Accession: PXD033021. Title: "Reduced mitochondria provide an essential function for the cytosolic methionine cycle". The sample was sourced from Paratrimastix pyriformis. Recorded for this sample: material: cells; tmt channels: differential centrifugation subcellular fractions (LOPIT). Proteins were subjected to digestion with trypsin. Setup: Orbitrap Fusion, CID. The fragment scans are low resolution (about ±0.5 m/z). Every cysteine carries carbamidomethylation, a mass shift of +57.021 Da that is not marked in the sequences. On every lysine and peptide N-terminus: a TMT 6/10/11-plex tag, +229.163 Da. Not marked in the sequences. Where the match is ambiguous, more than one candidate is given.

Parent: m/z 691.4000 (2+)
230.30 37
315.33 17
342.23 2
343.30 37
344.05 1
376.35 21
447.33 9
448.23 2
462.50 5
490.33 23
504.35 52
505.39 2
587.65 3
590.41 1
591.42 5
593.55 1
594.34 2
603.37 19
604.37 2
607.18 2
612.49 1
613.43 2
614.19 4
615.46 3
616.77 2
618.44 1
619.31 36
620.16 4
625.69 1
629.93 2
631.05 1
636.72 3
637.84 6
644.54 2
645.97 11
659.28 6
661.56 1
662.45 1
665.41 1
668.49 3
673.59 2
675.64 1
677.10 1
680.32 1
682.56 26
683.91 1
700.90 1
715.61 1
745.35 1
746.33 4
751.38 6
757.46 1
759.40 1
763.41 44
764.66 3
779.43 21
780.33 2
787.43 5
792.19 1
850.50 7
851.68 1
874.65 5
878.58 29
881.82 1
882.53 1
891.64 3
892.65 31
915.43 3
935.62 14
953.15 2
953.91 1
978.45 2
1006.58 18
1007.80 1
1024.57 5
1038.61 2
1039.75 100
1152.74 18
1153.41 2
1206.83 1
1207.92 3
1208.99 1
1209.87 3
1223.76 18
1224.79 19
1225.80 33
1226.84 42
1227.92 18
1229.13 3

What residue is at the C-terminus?
That is lysine (K).

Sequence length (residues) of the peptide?
It contains 8 residues.

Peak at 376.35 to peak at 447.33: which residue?
Observed 70.98, residue mass 71.04, matched to alanine (A).

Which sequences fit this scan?
1) IFECVGAK [99%]

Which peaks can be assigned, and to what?
y7 = 1039.75, y3 = 504.35, y5 = 763.41, b1 = 343.30, b3 = 619.31, y6 = 892.65, b5 = 878.58, precursor-H2O²⁺ = 682.56, b2 = 490.33, y1 = 376.35, b4 = 779.43, y4 = 603.37, b7 = 1006.58, a1 = 315.33, b6 = 935.62, y2 = 447.33, a5 = 850.50, a4 = 751.38, a3 = 591.42, a2 = 462.50, y6-H2O = 874.65, y5-NH3 = 746.33, b3 13C = 620.16, y3 13C = 505.39, y4 13C = 604.37, y2 13C = 448.23, b4 13C = 780.33